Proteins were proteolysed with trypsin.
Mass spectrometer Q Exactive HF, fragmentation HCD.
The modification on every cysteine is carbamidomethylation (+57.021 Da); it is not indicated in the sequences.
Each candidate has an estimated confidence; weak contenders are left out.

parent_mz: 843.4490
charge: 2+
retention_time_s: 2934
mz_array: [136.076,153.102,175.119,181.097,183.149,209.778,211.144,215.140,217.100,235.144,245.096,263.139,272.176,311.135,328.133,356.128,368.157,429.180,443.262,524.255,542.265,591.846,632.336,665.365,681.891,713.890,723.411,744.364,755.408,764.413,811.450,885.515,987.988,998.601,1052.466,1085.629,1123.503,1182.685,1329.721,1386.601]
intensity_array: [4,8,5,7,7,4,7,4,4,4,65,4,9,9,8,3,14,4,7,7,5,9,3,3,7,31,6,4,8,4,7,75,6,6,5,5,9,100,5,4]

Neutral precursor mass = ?
1684.883 Da, i.e. (m/z − 1.00728) × 2.

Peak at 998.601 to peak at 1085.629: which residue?
Observed 87.028, residue mass 87.032, matched to serine (S).

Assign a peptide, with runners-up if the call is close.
{"ASTPM[Oxidation]PSIPLSALASAR": 0.99}

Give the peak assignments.
175.119 y1 | 183.149 IP-28 internal | 211.144 IP internal | 217.100 PM[Oxidation]-28 internal | 245.096 PM[Oxidation] internal | 429.180 PM[Oxidation]PS internal | 443.262 y9^2 | 542.265 PM[Oxidation]PSI internal | 591.846 y12^2 | 665.365 y13^2 | 681.891 y14-64^2 | 713.890 y14^2 | 755.408 y15-18^2 | 764.413 y15^2 | 811.450 precursor-64^2 | 885.515 y9 | 998.601 y10 | 1085.629 y11 | 1182.685 y12 | 1329.721 y13